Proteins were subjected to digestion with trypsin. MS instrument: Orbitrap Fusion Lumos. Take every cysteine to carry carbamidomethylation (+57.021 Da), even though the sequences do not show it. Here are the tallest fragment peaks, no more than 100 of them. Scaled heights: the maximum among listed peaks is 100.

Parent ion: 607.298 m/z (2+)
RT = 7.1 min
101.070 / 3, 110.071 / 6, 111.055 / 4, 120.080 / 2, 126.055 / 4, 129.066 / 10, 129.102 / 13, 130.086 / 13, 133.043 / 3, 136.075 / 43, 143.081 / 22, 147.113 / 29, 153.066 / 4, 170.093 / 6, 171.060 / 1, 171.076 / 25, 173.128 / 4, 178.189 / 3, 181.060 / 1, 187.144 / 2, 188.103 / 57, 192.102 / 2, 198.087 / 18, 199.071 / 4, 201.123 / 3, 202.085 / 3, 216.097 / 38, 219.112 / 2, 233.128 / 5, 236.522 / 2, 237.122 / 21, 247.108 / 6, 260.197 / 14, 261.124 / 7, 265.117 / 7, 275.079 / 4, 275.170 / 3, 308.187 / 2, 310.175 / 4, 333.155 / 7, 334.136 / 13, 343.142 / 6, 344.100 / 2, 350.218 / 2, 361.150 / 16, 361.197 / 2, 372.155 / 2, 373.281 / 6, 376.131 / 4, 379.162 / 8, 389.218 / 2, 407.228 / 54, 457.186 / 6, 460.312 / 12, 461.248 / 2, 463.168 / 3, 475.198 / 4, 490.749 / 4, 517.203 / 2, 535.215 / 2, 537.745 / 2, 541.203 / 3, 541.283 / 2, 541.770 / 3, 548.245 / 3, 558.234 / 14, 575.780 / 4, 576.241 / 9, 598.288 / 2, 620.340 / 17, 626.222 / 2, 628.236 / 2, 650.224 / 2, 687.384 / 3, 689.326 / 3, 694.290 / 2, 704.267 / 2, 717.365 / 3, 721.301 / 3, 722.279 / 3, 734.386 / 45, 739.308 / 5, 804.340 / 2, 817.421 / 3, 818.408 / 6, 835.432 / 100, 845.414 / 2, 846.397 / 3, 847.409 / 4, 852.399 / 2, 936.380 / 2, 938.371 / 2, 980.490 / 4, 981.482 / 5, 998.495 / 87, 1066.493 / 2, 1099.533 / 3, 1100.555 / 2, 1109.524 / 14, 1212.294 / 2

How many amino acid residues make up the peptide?
Residues: 10.

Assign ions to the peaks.
129.102 [y1-H2O]; 130.086 [y1-NH3]; 133.043 [immonium C(cam)]; 136.075 [immonium Y]; 147.113 [y1]; 173.128 [internal-SL-CO]; 188.103 [a2]; 198.087 [b2-H2O]; 199.071 [b2-NH3]; 201.123 [internal-SL]; 216.097 [b2]; 237.122 [internal-TY-CO]; 247.108 [internal-TY-H2O]; 260.197 [y2]; 265.117 [internal-TY]; 275.079 [internal-NC]; 361.150 [b3-H2O]; 373.281 [y3]; 376.131 [internal-TNC]; 379.162 [b3]; 460.312 [y4]; 475.198 [internal-NCSL]; 490.749 [y8-H2O(2+)]; 576.241 [b5-H2O]; 598.288 [p-H2O(2+)]; 620.340 [y5]; 717.365 [y6-NH3]; 734.386 [y6]; 817.421 [y7-H2O]; 818.408 [y7-NH3]; 835.432 [y7]; 936.380 [b8-H2O]; 980.490 [y8-H2O]; 998.495 [y8]; 1099.533 [y9]

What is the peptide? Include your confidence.
  NTYTNCSLIK: confident, 99%

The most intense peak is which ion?
m/z 835.432 represents y7, namely the last 7 residues (TNCSLIK), charge 1+.

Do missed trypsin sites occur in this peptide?
None were missed.